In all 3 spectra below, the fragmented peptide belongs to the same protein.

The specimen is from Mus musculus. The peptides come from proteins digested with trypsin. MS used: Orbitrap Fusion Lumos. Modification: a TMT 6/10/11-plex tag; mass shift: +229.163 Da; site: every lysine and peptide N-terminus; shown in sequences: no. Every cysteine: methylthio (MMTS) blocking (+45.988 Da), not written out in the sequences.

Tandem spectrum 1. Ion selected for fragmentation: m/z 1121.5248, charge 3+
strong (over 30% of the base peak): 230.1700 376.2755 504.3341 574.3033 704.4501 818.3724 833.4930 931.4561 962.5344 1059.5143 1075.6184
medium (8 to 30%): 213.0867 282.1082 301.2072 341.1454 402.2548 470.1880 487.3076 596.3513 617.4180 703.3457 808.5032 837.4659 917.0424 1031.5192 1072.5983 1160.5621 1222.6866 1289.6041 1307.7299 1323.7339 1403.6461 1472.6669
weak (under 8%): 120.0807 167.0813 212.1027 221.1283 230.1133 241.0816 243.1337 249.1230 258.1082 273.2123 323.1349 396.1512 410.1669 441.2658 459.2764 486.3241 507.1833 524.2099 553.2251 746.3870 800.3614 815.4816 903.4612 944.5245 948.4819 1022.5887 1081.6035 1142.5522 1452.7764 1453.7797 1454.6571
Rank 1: ATGDEDLQTENS[Phospho]PDQETFLEESLQK
ID confidence: 99%
Lower-ranked matches: none
Fragment assignments:
immonium F 120.0807
internal QT-H2O 212.1027
internal PD 213.0867
internal TF-CO 221.1283
internal QT 230.1133
intact tag 230.1700
internal LE 243.1337
internal TF 249.1230
internal QE 258.1082
a1 273.2123
b1 301.2072
internal PDQ 341.1454
y1 376.2755
b2 402.2548
b3-H2O 441.2658
b3 459.2764
internal PDQE 470.1880
y2-H2O 486.3241
y2-NH3 487.3076
y2 504.3341
b4 574.3033
y3 617.4180
b5 703.3457
y4 704.4501
b6-H2O 800.3614
y5-H2O 815.4816
b6 818.3724
y5 833.4930
a7 903.4612
b7 931.4561
y6-H2O 944.5245
y6 962.5344
a8 1031.5192
b8 1059.5143
y7 1075.6184
b9-H2O 1142.5522
b9 1160.5621
y8 1222.6866
b10 1289.6041
y9 1323.7339
b11 1403.6461
y10 1452.7764
y10 M+1 1453.7797
b12-H3PO4 1472.6669

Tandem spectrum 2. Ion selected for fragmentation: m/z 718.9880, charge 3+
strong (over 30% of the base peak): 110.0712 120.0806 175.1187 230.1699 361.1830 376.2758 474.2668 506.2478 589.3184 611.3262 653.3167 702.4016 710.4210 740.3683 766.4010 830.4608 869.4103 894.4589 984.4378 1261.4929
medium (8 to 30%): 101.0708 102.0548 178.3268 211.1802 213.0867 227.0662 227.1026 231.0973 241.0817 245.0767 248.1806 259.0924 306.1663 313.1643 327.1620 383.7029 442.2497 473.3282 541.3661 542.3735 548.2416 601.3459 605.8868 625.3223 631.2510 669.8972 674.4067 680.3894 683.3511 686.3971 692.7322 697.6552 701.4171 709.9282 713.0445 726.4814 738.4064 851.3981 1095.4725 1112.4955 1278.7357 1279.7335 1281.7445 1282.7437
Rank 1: M[Oxidation]EFLQCQDEEHIGER
ID confidence: 99%
Lower-ranked matches: none
Fragment assignments:
immonium Q 101.0708
immonium E 102.0548
immonium H 110.0712
immonium F 120.0806
y1 175.1187
internal DE-H2O 227.0662
intact tag 230.1699
internal EE-CO 231.0973
internal EE-H2O 241.0817
internal DE 245.0767
internal EE 259.0924
y5++ 306.1663
y3 361.1830
b2-CH4SO 442.2497
y4 474.2668
b2 506.2478
y9-NH3++ 548.2416
b3-CH4SO 589.3184
y5 611.3262
a3 625.3223
y10++ 631.2510
b3 653.3167
parent-CH4SO+++ 697.6552
b4-CH4SO 702.4016
a4 738.4064
y6 740.3683
b4 766.4010
b5-CH4SO 830.4608
y7-H2O 851.3981
y7 869.4103
b5 894.4589
y8 984.4378
y9-NH3 1095.4725
y9 1112.4955
y10 1261.4929

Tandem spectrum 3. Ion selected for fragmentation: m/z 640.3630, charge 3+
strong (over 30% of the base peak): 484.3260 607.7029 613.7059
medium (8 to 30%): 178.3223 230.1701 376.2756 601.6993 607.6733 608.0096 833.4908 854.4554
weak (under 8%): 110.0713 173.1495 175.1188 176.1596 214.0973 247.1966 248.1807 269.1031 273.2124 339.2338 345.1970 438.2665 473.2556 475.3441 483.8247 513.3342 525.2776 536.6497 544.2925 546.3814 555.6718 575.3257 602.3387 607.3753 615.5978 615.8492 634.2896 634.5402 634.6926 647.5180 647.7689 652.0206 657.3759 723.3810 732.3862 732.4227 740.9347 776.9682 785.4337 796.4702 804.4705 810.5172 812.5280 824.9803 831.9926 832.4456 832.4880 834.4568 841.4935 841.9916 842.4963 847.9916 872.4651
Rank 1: DQAIQS[Phospho]PKHK
ID confidence: 99%
Lower-ranked matches: none
Fragment assignments:
immonium H 110.0713
intact tag 230.1701
b1 345.1970
y1 376.2756
b2 473.2556
y4++ 484.3260
y2 513.3342
b3 544.2925
parent-H3PO4+++ 607.7029
parent-NH3+++ 634.6926
b4 657.3759
b5 785.4337
b6-H3PO4 854.4554

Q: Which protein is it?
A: Isoform 3 of Titin (Ttn, A2ASS6-3).